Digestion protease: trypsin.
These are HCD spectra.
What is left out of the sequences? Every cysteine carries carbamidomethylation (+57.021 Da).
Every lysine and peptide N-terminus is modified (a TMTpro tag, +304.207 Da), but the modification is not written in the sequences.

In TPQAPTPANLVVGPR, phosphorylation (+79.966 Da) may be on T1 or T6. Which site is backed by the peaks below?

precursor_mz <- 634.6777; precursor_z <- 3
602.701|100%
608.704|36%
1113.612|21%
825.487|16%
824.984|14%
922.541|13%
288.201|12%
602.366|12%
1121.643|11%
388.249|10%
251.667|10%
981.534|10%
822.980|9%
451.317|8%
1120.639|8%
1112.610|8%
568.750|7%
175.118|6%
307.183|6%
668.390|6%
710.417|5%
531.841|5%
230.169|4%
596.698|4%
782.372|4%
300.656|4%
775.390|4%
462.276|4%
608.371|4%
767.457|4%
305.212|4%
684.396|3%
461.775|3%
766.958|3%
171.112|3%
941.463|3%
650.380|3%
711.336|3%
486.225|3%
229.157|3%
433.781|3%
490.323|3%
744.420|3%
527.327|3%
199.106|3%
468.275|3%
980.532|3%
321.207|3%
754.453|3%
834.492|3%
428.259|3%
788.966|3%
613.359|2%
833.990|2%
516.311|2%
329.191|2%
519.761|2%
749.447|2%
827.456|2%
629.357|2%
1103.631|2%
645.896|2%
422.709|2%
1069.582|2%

The modification is on T1: T(+79.97)PQAPTPANLVVGPR. Agreement with b3 at 711.336, b4 at 782.372 and y11 at 1120.639 is found for T1 but not for T6.

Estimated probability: 0.99
Assignments:
y1 175.118
intact tag 305.212
y3 329.191
y4 428.259
y9^2+ 461.775
y9^2+ 13C 462.276
b1 486.225
y5 527.327
b3-98 613.359
b4-98 684.396
b3 711.336
y7 754.453
b4 782.372
y8 825.487
y9 922.541
y11 1120.639